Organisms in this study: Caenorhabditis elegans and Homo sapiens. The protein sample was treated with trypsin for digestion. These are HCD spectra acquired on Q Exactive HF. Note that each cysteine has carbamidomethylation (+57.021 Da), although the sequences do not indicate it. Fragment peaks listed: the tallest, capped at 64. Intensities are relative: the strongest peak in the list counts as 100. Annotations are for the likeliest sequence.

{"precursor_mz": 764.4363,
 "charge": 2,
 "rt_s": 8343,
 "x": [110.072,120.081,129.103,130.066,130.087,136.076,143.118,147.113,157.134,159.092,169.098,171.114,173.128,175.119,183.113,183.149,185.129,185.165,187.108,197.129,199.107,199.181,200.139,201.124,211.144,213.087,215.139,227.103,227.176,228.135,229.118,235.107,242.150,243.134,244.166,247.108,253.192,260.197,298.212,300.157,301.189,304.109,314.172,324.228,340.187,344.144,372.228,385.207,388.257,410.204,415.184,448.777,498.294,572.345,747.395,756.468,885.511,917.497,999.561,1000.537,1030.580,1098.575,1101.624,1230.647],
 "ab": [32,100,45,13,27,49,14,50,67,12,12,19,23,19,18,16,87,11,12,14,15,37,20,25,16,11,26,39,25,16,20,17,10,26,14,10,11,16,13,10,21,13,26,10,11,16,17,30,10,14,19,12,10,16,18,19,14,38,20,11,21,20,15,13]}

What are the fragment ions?
y1 +K at 147.113 | y2 +L at 260.197 | y3 +Q at 388.257 | y6 +TEE at 747.395 | y8 +GL at 917.497 | y9 +L at 1030.580 | y10 +A at 1101.624 | y11 +E at 1230.647 | b2 +IA at 185.129 | b3 +I at 298.212 | b5 +EA at 498.294 | y1-H2O at 129.103 | y1-NH3 at 130.087 | a2 at 157.134 | int ALG at 242.150 | int AIE at 314.172 | int AIEA at 385.207

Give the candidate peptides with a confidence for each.
  IAIEALGLTEEQLK (99%)

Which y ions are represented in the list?
y1, y2, y3, y6, y8, y9, y10 and y11.